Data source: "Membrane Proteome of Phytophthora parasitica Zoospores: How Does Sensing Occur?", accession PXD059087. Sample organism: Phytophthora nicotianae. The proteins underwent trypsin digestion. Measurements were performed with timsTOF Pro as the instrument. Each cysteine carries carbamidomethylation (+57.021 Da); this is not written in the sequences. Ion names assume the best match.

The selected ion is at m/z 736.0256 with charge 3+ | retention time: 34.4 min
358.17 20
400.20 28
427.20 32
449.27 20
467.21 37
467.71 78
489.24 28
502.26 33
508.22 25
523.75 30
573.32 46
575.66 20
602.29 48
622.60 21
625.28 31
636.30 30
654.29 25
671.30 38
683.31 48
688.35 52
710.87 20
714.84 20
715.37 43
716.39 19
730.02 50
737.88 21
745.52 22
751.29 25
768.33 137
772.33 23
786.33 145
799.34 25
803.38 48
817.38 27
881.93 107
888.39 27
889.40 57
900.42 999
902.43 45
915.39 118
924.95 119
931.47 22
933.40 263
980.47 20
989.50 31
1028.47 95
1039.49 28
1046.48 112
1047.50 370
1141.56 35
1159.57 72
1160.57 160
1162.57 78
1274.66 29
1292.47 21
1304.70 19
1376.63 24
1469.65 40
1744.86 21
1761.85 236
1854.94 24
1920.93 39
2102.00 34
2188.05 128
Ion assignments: 573.32 y(5), 688.35 y(6) +D, 803.38 y(7) +D, 900.42 y(8) +P, 1047.50 y(9) +F, 1160.57 y(10) +I, 710.87 y(12)++ +FI, 1761.85 y(15) +PED, 924.95 y(16)++ +S, 1039.49 y(19)++ +TGA, 358.17 b(4), 671.30 b(7) +SPE, 786.33 b(8) +D, 933.40 b(9) +F, 1046.48 b(10) +I, 1159.57 b(11) +I, 980.47 y(18)-NH3++, 427.20 b(5)-H2O, 768.33 b(8)-H2O, 915.39 b(9)-H2O, 1028.47 b(10)-H2O, 1141.56 b(11)-H2O, 730.02 precursor-H2O+++, 602.29 int. PEDFI, 715.37 int. PEDFII
Candidate peptides:
1. QTGASPEDFIIFPDDAHFAK (confidence 99%)
Chemical formula: C101H144N24O32
Cleavages seen: 12 of 19
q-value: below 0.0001
Measured neutral mass: 2205.055 Da